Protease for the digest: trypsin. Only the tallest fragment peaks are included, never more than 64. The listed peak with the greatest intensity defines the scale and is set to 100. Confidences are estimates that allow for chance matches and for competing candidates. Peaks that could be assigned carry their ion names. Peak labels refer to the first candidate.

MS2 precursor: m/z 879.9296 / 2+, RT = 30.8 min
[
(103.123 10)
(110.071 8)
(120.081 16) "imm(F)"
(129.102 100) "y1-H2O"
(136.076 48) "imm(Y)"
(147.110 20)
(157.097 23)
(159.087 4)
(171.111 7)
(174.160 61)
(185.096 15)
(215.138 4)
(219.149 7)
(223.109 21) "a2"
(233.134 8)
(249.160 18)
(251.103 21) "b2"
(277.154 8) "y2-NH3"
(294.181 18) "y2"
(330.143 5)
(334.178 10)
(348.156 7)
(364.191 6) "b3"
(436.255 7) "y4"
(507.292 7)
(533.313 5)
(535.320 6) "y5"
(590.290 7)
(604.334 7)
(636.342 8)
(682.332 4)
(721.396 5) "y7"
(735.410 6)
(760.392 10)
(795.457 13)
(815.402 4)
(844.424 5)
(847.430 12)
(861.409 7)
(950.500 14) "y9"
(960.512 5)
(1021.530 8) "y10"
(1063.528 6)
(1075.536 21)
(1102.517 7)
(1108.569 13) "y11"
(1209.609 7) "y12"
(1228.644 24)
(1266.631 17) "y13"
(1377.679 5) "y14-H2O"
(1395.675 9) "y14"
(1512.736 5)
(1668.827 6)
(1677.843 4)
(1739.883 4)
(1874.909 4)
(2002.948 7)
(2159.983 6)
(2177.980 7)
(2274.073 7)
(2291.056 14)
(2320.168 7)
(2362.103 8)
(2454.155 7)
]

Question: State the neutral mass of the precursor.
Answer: Take the m/z, subtract 1.00728, multiply what remains by 2, and you get 1757.845 Da.

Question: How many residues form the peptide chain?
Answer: Residue count: 17.

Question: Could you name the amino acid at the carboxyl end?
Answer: Lysine [K].

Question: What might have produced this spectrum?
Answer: SYIEGTSATQADVAAFK
Estimated probability: 99%
Competing matches: none close

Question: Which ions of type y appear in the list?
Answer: y2, y4, y5, y7, y9, y10, y11, y12, y13 and y14.

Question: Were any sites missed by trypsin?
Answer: The peptide contains none.

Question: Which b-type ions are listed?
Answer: b2 and b3.

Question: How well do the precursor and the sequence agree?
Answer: Calculated m/z: 879.9309; error: -1.4 ppm.